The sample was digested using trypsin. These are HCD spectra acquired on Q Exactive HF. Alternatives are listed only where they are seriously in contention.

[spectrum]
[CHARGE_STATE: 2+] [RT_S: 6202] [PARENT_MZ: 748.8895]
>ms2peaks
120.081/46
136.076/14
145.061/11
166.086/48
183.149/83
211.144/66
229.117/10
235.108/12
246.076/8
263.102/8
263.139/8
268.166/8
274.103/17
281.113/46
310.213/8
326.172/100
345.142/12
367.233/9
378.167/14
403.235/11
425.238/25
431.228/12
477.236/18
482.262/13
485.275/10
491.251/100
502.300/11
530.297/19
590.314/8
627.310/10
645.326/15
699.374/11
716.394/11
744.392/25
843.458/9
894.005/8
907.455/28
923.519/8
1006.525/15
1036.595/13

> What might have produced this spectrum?
YGPIVDVYVPLDF (near certain)

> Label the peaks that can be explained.
immonium F	120.081
immonium Y	136.076
y1	166.086
int. PI-28	183.149
int. PI	211.144
int. LD	229.117
y2-18	263.102
int. VY	263.139
int. GPI	268.166
y2	281.113
int. PIV	310.213
int. PLD	326.172
int. GPIV	367.233
int. DVY	378.167
a4	403.235
int. PIVD	425.238
b4	431.228
int. VDVY	477.236
y4	491.251
a5	502.300
b5	530.297
y5	590.314
b6-18	627.310
b6	645.326
a7	716.394
b7	744.392
b8	907.455
b9	1006.525

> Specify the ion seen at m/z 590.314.
mz=590.314; ion=y5; description=the last 5 residues (VPLDF), charge 1+

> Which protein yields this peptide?
Serine/arginine-rich splicing factor 10 (SRSF10, O75494), residues 33 to 45.